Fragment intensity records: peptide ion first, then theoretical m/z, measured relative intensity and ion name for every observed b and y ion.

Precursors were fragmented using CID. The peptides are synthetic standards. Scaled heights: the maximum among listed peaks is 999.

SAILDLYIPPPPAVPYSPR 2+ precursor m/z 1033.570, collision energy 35
(589.322, 10) "y(11)^2+"; (613.356, 10) "b(6)"; (619.320, 100) "y(5)"; (645.864, 20) "y(12)^2+"; (718.388, 10) "y(6)"; (776.419, 150) "b(7)"; (889.503, 290) "b(8)"; (986.556, 10) "b(9)"
(1080.584, 30) "y(10)"; (1177.636, 999) "y(11)"; (1290.720, 50) "y(12)"; (1447.820, 50) "b(14)"

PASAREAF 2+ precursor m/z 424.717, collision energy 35
(166.086, 110) "y(1)"; (169.097, 260) "b(2)"; (237.123, 20) "y(2)"; (242.137, 10) "b(5)^2+"; (256.129, 50) "b(3)"; (306.659, 50) "b(6)^2+"; (342.177, 350) "b(7)^2+"; (483.267, 30) "b(5)"
(522.267, 40) "y(4)"; (593.304, 80) "y(5)"; (612.310, 30) "b(6)"; (680.336, 999) "y(6)"; (683.347, 150) "b(7)"; (751.373, 300) "y(7)"

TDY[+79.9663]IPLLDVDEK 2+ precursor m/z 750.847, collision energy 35
(391.182, 30) "y(3)"; (416.227, 10) "y(7)^2+"; (460.112, 300) "b(3)"; (490.251, 40) "y(4)"; (573.196, 380) "b(4)"; (605.278, 150) "y(5)"; (642.810, 20) "y(10)^2+"; (670.248, 40) "b(5)"
(700.323, 30) "y(11)^2+"; (718.362, 160) "y(6)"; (783.332, 70) "b(6)"; (831.446, 30) "y(7)"; (896.417, 100) "b(7)"; (928.499, 999) "y(8)"; (1011.443, 30) "b(8)"; (1041.583, 60) "y(9)"
(1110.512, 40) "b(9)"; (1225.539, 40) "b(10)"; (1284.612, 40) "y(10)"; (1354.581, 20) "b(11)"

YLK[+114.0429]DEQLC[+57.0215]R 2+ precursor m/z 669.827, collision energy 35
(277.155, 50) "b(2)"; (335.150, 150) "y(2)"; (410.685, 10) "y(6)^2+"; (448.234, 170) "y(3)"; (502.756, 20) "b(7)^2+"; (519.293, 490) "b(3)"; (531.753, 999) "y(7)^2+"; (576.292, 190) "y(4)"
(588.296, 230) "y(8)^2+"; (634.320, 140) "b(4)"; (705.335, 220) "y(5)"; (763.362, 60) "b(5)"; (820.362, 699) "y(6)"; (891.421, 90) "b(6)"; (1004.505, 80) "b(7)"; (1062.500, 240) "y(7)"
(1164.535, 90) "b(8)"

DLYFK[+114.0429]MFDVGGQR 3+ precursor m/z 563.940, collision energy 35
(175.119, 10) "y(1)"; (229.118, 160) "b(2)"; (258.648, 40) "y(5)^2+"; (303.178, 20) "y(2)"; (316.162, 20) "y(6)^2+"; (360.199, 160) "y(3)"; (389.696, 150) "y(7)^2+"; (391.198, 20) "b(5)^2+"
(392.182, 150) "b(3)"; (417.220, 719) "y(4)"; (455.216, 170) "y(8)^2+"; (456.718, 20) "b(6)^2+"; (516.289, 190) "y(5)"; (530.252, 80) "b(7)^2+"; (539.250, 110) "b(4)"; (576.285, 210) "y(9)^2+"
(587.766, 180) "b(8)^2+"; (631.316, 160) "y(6)"; (637.300, 230) "b(9)^2+"; (649.819, 759) "y(10)^2+"; (665.810, 100) "b(10)^2+"; (694.321, 20) "b(11)^2+"; (731.351, 999) "y(11)^2+"; (758.350, 40) "b(12)^2+"
(778.384, 50) "y(7)"; (781.388, 100) "b(5)"; (787.893, 30) "y(12)^2+"; (909.425, 20) "y(8)"; (912.428, 90) "b(6)"; (1059.497, 20) "b(7)"; (1174.524, 50) "b(8)"

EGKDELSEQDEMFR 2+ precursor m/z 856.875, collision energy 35
(315.166, 13) "b(3)"; (322.187, 51) "y(2)"; (430.193, 64) "b(4)"; (444.701, 13) "b(8)^2+"; (453.228, 128) "y(3)"; (477.703, 13) "y(7)^2+"; (521.219, 26) "y(8)^2+"; (559.236, 77) "b(5)"
(566.244, 26) "b(10)^2+"; (577.761, 13) "y(9)^2+"; (582.270, 474) "y(4)"; (642.282, 64) "y(10)^2+"; (672.320, 179) "b(6)"; (696.285, 26) "b(12)^2+"; (697.297, 230) "y(5)"; (699.796, 51) "y(11)^2+"
(759.352, 77) "b(7)"; (763.843, 320) "y(12)^2+"; (769.819, 26) "b(13)^2+"; (792.354, 397) "y(13)^2+"; (825.356, 474) "y(6)"; (888.395, 64) "b(8)"; (954.399, 295) "y(7)"; (1016.453, 51) "b(9)"
(1041.431, 999) "y(8)"; (1131.480, 218) "b(10)"; (1154.515, 410) "y(9)"; (1260.523, 64) "b(11)"; (1283.557, 243) "y(10)"; (1391.563, 26) "b(12)"; (1398.584, 230) "y(11)"; (1538.631, 64) "b(13)"